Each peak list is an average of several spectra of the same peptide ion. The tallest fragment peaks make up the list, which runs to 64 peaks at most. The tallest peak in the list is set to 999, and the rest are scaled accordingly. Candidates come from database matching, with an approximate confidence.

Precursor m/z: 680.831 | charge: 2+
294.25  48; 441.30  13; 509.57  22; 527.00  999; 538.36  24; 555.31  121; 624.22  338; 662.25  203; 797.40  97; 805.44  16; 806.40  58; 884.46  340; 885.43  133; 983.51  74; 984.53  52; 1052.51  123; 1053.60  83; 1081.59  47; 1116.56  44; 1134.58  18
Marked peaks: 294.25 [y2], 441.30 [y3], 527.00 [y9-H3PO4++], 538.36 [y4-NH3], 555.31 [y4], 624.22 [y10++], 797.40 [y6], 806.40 [b7], 884.46 [y7], 885.43 [y7 isotope], 983.51 [y8], 984.53 [y8 isotope], 1052.51 [y9-H3PO4], 1053.60 [y9-H3PO4 isotope], 1116.56 [b10-H3PO4]
Interpretation: LPS[+79.9663]VSLENFFK
Chance of being right: 98%
Other possibilities: none
Cleavages seen: 7 of 10 | Residues the ladder does not order: P2-S3, L6-E7, F10-K11

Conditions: Taxon: Plasmodium falciparum. How were the ions fragmented? By CID. The fragment scans are low resolution (about ±0.5 m/z).